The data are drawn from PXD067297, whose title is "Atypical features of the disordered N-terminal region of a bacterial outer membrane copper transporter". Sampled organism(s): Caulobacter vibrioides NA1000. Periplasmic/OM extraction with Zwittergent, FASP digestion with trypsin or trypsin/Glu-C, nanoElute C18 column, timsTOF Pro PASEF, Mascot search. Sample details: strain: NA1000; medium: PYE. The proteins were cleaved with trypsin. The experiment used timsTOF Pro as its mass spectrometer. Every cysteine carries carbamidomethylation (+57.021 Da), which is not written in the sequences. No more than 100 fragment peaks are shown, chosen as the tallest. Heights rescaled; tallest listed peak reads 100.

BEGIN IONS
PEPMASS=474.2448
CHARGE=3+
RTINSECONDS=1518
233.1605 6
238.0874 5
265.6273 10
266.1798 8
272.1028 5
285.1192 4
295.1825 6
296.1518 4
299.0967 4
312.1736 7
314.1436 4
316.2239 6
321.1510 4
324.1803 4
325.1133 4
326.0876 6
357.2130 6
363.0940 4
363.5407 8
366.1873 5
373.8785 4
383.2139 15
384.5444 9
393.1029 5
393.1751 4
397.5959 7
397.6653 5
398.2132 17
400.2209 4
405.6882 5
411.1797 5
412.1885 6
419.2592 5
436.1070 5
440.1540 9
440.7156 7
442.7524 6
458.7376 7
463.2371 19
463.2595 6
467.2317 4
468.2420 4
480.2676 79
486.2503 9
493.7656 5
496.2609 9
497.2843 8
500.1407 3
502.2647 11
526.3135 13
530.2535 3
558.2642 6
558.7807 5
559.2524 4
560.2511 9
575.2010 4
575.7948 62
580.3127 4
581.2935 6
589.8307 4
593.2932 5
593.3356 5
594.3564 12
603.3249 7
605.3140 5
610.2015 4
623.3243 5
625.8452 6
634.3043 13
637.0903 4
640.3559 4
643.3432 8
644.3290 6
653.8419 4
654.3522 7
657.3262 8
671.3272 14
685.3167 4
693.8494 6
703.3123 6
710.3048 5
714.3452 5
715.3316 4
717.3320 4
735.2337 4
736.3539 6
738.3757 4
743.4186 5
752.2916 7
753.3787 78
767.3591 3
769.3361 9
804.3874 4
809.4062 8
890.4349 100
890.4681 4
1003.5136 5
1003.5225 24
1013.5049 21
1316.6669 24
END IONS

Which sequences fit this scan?
1) NGVFLHCLPAHR (prob. 99%)

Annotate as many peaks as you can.
m/z 312.17: y2
m/z 366.19: y3-17
m/z 383.21: y3
m/z 405.69: b7-18^2
m/z 411.18: internal-LHC
m/z 463.24: y4-17
m/z 468.24: prec-18^3
m/z 480.27: y4
m/z 497.28: internal-VFLH
m/z 502.26: y8^2
m/z 575.79: y9^2
m/z 653.84: y11^2
m/z 736.35: y6-17
m/z 753.38: y6
m/z 890.43: y7
m/z 1003.52: y8